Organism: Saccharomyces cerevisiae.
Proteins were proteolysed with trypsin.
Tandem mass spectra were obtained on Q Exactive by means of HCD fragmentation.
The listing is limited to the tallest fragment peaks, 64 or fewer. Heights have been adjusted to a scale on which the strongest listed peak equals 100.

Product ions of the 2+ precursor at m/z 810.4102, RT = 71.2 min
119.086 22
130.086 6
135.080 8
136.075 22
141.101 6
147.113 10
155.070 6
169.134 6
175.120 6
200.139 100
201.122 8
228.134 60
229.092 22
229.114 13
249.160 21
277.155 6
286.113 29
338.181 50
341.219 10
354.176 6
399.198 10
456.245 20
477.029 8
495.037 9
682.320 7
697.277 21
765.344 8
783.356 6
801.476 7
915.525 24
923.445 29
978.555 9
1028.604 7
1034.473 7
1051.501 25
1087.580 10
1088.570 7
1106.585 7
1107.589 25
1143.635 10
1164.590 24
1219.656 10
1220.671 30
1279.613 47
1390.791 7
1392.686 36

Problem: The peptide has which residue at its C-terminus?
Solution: The residue is arginine (R).

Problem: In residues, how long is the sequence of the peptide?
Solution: Peptide length = 13 residues.

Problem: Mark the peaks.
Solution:
y_1 +R 175.12
y_2 +Y 338.18
y_5 +EDD 697.28
y_7 +LL 923.45
y_8 +Q 1051.50
y_9 +L 1164.59
y_10 +D 1279.61
y_11 +I 1392.69
b_2 +NI 228.13
b_3 +I 341.22
b_4 +D 456.25
y_8-NH3 1034.47
a_2 200.14
imm Y 136.08

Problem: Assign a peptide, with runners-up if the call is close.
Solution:
  NIIDLQLLEDDYR (0.90)

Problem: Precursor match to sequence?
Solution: The calculated m/z equals 810.4174; accordingly, the error equals -8.9 ppm.